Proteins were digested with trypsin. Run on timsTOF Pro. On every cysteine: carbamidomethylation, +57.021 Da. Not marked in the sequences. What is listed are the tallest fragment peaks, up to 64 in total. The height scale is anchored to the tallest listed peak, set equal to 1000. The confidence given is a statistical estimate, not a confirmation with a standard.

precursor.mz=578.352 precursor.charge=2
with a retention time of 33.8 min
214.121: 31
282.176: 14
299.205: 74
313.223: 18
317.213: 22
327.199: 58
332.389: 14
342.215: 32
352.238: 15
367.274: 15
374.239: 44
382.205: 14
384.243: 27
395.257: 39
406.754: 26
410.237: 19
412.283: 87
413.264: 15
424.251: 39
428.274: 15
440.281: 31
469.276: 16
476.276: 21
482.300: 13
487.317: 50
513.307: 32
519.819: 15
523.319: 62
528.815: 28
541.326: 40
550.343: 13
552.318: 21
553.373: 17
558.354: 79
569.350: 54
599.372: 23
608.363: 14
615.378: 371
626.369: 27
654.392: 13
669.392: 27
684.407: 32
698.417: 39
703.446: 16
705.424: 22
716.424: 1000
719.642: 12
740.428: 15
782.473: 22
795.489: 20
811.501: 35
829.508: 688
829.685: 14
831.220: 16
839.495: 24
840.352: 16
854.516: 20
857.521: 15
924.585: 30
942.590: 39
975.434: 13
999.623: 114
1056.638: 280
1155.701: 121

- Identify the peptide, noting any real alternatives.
  VGGLLTGALGLGK
Confidence: firm

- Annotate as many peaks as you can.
  y3 (317.213) | y4 (374.239) | y5 (487.317) | y6 (558.354) | y7 (615.378) | y8 (716.424) | y9 (829.508) | y10 (942.590) | y11 (999.623) | y12 (1056.638) | y12 2+ (528.815) | b3 (214.121) | b4 (327.199) | b5 (440.281) | b6 (541.326) | b8 (669.392) | b9 (782.473) | b10 (839.495) | y3-H2O (299.205) | y8-H2O (698.417) | y9-H2O (811.501) | y9-NH3 2+ (406.754) | y10-H2O (924.585) | y12-H2O 2+ (519.819) | b6-H2O (523.319) | precursor-H2O 2+ (569.350) | precursor (1155.701)

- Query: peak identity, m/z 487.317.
  At m/z 487.317: y5, corresponding to the last 5 residues (LGLGK), charge 1+.

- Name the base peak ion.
  m/z 716.424: y8, the last 8 residues (TGALGLGK), charge 1+.